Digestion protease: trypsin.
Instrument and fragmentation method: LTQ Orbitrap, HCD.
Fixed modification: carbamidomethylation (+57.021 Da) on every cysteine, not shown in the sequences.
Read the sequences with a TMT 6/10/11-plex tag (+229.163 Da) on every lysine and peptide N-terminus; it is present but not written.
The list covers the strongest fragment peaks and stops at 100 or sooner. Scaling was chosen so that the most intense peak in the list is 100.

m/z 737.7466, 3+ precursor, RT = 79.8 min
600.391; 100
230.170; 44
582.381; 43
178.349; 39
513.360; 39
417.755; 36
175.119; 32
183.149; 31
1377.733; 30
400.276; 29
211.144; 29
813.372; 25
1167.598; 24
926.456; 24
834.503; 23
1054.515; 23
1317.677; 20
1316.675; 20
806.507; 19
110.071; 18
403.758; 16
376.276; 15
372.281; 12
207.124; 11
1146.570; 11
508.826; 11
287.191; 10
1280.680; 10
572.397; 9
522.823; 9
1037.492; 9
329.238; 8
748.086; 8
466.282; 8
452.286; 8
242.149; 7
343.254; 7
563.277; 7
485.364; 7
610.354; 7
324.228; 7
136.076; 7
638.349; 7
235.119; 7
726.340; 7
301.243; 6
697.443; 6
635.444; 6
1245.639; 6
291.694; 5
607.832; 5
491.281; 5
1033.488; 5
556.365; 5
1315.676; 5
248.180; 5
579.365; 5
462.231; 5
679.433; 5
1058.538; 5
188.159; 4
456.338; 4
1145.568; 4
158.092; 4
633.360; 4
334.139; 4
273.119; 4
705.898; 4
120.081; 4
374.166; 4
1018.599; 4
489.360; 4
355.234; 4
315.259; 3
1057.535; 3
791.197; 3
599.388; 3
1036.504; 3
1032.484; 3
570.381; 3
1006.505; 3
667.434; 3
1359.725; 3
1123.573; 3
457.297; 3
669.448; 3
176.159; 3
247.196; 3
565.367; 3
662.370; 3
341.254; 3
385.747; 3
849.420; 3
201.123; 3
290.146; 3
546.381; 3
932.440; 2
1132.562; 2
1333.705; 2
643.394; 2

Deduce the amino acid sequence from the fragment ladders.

The precursor is at m/z 737.7466, its charge is 3+, and its neutral mass is 2210.218 Da.

y ladder, read from the C-terminal end, beginning with water plus a proton (19.018):
y1 175.119: +156.101 = R
y2 290.146: +115.027 = D
y4 462.231: +172.085 = maybe A + T; order not shown
y5 563.277: +101.046 = T
y6 726.340: +163.063 = Y
y7 813.372: +87.032 = S
y8 926.456: +113.084 = L/I
y9 1054.515: +128.059 = Q
y10 1167.598: +113.083 = L/I
y11 1280.680: +113.082 = L/I
y12 1377.733: +97.053 = P
Last y -> MH+ (whole peptide): 833.49 = an open gap

From a start of one proton (1.007), the b ions read from the N-terminal end:
b1 287.191: +286.184 = G with the terminal +229.16
b2 400.276: +113.085 = L/I
b3 513.360: +113.084 = L/I
b4 600.391: +87.031 = S
b5 697.443: +97.052 = P
b6 834.503: +137.060 = H

The steps fix GLLSPHPLLQLSYT[172.085]DR, where a mass stands for residues that they leave open. L is written for L/I.

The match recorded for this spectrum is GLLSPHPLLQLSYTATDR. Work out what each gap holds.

172.085: AT, 172.085 by calculation
Total: 2210.226 Da calculated, 2210.218 Da from the precursor.

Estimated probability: 99%
Fragment matches:
m/z 175.119: y1
m/z 290.146: y2
m/z 462.231: y4
m/z 563.277: y5
m/z 726.340: y6
m/z 813.372: y7
m/z 926.456: y8
m/z 1054.515: y9
m/z 1167.598: y10
m/z 1280.680: y11
m/z 1377.733: y12
m/z 287.191: b1
m/z 400.276: b2
m/z 513.360: b3
m/z 600.391: b4
m/z 697.443: b5
m/z 834.503: b6
m/z 417.755: b6²⁺
m/z 466.282: b7²⁺
m/z 522.823: b8²⁺
m/z 579.365: b9²⁺
m/z 643.394: b10²⁺
m/z 158.092: y1-NH3
m/z 273.119: y2-NH3
m/z 374.166: y3-NH3
m/z 1036.504: y9-H2O
m/z 1037.492: y9-NH3
m/z 1359.725: y12-H2O
m/z 582.381: b4-H2O
m/z 679.433: b5-H2O
m/z 372.281: a2
m/z 485.364: a3
m/z 572.397: a4
m/z 669.448: a5
m/z 806.507: a6
m/z 183.149: internal-PL-CO
m/z 201.123: internal-LS
m/z 207.124: internal-PH-CO
m/z 211.144: internal-PL
m/z 235.119: internal-PH
m/z 242.149: internal-LQ
m/z 324.228: internal-PLL
m/z 355.234: internal-LLQ
m/z 452.286: internal-PLLQ
m/z 565.367: internal-PLLQL
m/z 110.071: imm(H)
m/z 136.076: imm(Y)
m/z 230.170: cleaved tag